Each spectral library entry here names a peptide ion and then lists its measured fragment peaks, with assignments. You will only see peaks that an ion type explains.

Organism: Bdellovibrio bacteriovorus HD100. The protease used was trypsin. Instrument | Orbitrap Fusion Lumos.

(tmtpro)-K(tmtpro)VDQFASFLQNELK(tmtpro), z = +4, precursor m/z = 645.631
120.081 39 imm. F
216.098 3 internal-DQ-CO
242.150 5 internal-LQ
243.109 5 internal-QN
244.093 7 internal-DQ
305.214 7 cleaved tag
354.140 2 internal-QNE-H2O
369.262 7 b1 2+
372.152 4 internal-QNE
418.796 10 b2 2+
451.320 100 y1
459.273 4 y5-H2O 2+
476.309 43 b3 2+
540.339 72 b4 2+
564.404 69 y2
613.873 49 b5 2+
649.392 60 b6 2+
683.902 93 b7-H2O 2+
692.907 97 b7 2+
757.436 45 b8-H2O 2+
766.441 44 b8 2+
790.466 8 y4-NH3
807.489 24 y4
822.983 17 b9 2+
887.014 7 b10 2+
918.523 11 y5-NH3
935.551 5 y5
944.035 2 b11 2+
951.616 3 b3
1048.623 1 y6
1079.678 1 b4
1384.811 1 b7
1483.820 1 y10-NH3
Conf.: 0.99